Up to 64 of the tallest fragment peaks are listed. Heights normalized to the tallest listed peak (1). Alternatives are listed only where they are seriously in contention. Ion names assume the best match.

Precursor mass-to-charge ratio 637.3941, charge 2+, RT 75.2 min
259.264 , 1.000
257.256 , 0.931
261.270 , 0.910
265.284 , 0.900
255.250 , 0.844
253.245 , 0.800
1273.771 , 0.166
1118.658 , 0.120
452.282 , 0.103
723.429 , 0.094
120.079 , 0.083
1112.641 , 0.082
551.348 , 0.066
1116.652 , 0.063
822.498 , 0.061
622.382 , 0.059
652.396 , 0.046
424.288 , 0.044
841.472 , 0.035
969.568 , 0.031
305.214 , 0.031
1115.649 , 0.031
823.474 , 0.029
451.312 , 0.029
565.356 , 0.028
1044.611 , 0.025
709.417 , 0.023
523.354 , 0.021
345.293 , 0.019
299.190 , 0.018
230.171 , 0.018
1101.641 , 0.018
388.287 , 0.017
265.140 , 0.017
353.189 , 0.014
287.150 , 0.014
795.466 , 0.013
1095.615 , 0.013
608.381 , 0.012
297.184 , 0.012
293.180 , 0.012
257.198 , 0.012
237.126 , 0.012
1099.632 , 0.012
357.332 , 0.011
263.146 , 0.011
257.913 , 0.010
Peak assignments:
451.312,y1
652.396,y4
822.498,y6
452.282,b1
565.356,b2
622.382,b3
709.417,b4
823.474,b6
424.288,a1
795.466,a6
1273.771,p
120.079,Imm-F
305.214,intact tag
Best match: [+304.2071]-FLGSGGK[+304.2071], 90%
Calculated mass: 1272.7687 Da; Bonds covered: 5 of 6; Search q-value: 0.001; From protein: Procollagen-lysine,2-oxoglutarate 5-dioxygenase 1-like protein (H671_2g6096, A0A061IE62); Location: 104-110; Taxon: Cricetulus griseus

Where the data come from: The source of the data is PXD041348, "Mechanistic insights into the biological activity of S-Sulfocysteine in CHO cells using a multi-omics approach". The sample was obtained from Cricetulus griseus. Experimental condition: run type: fraction series; strain: CHO-K1 GS; material: cells; extract: tryptic peptides, high pH reversed-phase fraction; fraction: fraction 4. Digestion was done with trypsin. Tandem mass spectra were obtained on timsTOF Pro.